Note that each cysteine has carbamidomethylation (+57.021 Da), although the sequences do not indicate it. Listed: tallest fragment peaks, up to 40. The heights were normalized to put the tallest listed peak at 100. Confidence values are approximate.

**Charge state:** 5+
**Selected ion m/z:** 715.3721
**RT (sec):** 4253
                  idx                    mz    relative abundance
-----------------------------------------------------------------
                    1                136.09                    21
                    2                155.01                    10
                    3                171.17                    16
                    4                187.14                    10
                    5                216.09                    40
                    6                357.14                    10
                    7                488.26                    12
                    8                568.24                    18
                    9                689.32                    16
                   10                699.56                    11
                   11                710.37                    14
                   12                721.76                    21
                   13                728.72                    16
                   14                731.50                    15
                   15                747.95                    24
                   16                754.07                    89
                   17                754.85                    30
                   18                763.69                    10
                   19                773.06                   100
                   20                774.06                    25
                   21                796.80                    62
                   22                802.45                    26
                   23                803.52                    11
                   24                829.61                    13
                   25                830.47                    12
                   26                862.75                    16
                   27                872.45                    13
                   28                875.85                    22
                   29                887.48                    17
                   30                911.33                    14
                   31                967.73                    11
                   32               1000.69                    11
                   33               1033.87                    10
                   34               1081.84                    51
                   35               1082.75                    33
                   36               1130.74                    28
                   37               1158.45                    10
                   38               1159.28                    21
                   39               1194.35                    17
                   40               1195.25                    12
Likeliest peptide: TNVPGVYAIGDVAGPPMLAHKAEHEGVLCVETIK, 45% or TNVPGVYAIGDVAGPPMLAHKAEHEGVICVETIK, 45%
Identified fragments (first sequence): 862.75: y7 | 911.33: y16^2 | 967.73: y17^2 | 689.32: y18^3 | 1081.84: y19^2 | 721.76: y19^3 | 754.07: y20^3 | 773.06: y21^3 | 1194.35: y22^2 | 796.80: y22^3 | 829.61: y23^3 | 216.09: b2 | 568.24: b6 | 731.50: b7 | 802.45: b8 | 136.09: Imm-Y | 803.52: b8 iso1

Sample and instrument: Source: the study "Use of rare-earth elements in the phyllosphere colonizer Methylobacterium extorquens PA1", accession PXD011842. Species of origin: Methylorubrum extorquens PA1. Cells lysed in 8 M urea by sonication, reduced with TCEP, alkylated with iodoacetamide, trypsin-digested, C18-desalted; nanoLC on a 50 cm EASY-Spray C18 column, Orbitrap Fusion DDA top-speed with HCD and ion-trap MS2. Conditions of this sample: strain: PA1; material: bacterial cells; setting: in planta (Arabidopsis thaliana phyllosphere). The digesting enzyme was trypsin. Instrument: Orbitrap Fusion; fragmentation: HCD. The fragment scans are low resolution (about ±0.5 m/z).